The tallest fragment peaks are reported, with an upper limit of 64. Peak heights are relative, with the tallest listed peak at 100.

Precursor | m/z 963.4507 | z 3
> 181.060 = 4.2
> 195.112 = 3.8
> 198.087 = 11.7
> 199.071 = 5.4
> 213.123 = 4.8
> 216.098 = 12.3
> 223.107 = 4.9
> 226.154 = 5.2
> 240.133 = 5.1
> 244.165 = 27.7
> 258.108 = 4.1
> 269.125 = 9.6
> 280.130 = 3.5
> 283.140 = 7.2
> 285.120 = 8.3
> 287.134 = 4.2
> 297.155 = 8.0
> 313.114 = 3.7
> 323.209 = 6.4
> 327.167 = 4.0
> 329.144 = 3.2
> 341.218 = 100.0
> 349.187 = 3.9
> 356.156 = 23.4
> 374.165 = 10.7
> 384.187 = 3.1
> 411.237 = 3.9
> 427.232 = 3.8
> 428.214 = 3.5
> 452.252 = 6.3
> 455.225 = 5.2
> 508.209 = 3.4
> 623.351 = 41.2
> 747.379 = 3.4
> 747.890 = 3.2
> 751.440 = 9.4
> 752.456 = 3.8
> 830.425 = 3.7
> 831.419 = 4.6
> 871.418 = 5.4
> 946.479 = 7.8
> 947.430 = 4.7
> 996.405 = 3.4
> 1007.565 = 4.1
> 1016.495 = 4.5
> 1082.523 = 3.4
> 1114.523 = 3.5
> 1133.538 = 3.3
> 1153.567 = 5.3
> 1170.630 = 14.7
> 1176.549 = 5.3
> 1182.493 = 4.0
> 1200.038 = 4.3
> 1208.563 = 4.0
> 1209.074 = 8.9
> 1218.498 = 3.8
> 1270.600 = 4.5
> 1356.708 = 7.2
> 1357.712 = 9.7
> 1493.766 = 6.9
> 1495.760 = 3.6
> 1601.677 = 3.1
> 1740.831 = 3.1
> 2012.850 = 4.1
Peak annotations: 195.112: int(PP); 198.087: int(SQ-H2O); 216.098: int(SQ); 226.154: y_2-H2O; 244.165: y_2; 269.125: b_3-H2O; 283.140: int(PGQ); 287.134: b_3; 323.209: y_3-H2O; 341.218: y_3; 356.156: b_4-H2O; 374.165: b_4; 411.237: int(QKPG); 452.252: y_4-NH3; 455.225: b_5-H2O; 623.351: y_6; 747.379: y_12++; 751.440: y_7; 996.405: b_17-H2O++; 1007.565: y_9; 1082.523: y_18-CH4SO++; 1114.523: y_18++; 1170.630: y_10; 1176.549: y_20-CH4SO++; 1200.038: y_20-NH3++; 1208.563: y_20++; 1209.074: y_20++ isotope; 1356.708: y_11; 1357.712: y_11 isotope; 1493.766: y_12
Proposed peptide: ASQSVSTSSYSYM[Oxidation]HWYQQKPGQPPK
Chance of being right: 99%
Theoretical neutral mass: 2887.3235 Da
Error: +2.3 ppm
Cleavages seen: 12 of 24
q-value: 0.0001

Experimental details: The protein sample was treated with trypsin for digestion. The instrument was Q Exactive, and the fragmentation method was HCD.